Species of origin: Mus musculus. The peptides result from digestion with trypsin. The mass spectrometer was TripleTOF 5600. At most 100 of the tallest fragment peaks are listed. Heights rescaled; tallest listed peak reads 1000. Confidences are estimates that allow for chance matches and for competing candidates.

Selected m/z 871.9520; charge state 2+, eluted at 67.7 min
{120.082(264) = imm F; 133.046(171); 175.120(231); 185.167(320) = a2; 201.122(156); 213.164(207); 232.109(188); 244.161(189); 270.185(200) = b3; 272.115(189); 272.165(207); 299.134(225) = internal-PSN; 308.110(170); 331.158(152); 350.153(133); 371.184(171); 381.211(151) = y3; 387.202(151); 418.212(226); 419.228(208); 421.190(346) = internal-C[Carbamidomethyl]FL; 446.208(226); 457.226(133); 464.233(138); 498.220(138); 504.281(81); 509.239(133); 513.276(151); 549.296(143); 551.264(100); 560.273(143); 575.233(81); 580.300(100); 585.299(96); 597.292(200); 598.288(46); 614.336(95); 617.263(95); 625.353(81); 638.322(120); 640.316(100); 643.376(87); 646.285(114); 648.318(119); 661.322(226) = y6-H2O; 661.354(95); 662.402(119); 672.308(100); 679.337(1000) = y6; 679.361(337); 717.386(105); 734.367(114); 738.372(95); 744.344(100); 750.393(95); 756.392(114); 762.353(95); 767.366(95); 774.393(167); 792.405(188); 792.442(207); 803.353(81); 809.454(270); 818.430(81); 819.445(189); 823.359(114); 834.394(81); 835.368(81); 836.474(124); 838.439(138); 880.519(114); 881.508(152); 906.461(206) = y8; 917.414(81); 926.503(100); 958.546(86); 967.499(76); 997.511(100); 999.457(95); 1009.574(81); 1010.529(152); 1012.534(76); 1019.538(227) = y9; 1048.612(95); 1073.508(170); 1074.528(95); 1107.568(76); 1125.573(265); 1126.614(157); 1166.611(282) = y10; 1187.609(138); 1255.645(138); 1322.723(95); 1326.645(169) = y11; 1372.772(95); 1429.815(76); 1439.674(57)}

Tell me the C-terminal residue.
That is lysine (K).

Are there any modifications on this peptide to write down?
Yes - carbamidomethylation on C5.

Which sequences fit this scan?
VLGFC[Carbamidomethyl]FLNLPSNFSK
Assignment confidence: 0.99

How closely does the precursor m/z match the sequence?
theoretical_mz=871.9504; error=+1.9 ppm.